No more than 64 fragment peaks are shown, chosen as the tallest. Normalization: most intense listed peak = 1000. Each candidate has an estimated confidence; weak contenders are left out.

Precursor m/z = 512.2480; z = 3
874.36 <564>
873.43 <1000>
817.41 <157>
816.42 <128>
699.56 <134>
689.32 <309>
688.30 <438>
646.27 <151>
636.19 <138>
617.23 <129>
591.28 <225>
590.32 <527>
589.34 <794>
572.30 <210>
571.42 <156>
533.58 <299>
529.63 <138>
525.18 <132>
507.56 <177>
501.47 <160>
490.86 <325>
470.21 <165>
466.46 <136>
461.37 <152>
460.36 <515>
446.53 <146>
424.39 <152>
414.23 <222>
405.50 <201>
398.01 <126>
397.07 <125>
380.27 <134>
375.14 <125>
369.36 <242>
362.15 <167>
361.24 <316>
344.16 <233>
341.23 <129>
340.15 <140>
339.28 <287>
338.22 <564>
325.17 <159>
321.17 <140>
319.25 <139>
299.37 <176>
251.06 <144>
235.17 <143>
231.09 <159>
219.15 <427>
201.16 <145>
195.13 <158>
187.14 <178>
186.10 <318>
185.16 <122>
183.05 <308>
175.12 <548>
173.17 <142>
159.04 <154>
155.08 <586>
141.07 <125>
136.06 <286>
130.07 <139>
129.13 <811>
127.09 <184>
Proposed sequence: M(+15.99)VDDGKGQVEVWR, probability 0.99
Molecular formula: C65H103N19O22S
Monoisotopic mass: 1533.7246 Da
Intensity explained: 36%
From protein: Advillin (Avil, O88398)
Taxon: Mus musculus
Measured neutral mass: 1533.722 Da
Fragment annotation: 159.04: immonium W, 175.12: y1, 219.15: a2, 344.16: b3-H2O or y2-NH3, 361.24: y2, 424.39: b8^2+, 460.36: y3, 461.37: y3 iso1, 501.47: y8^2+, 572.30: y4-NH3, 589.34: y4, 688.30: y5, 816.42: y6, 873.43: y7, 874.36: y7 iso1

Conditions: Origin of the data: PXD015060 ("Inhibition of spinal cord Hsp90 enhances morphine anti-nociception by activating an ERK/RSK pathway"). The sample material stems from Mus musculus. Sample details: material: spinal cord lysate; extract: SDS-PAGE gel slice, in-gel trypsin digest. Instrument: Orbitrap Fusion Lumos. The fragment scans are low resolution (about ±0.5 m/z).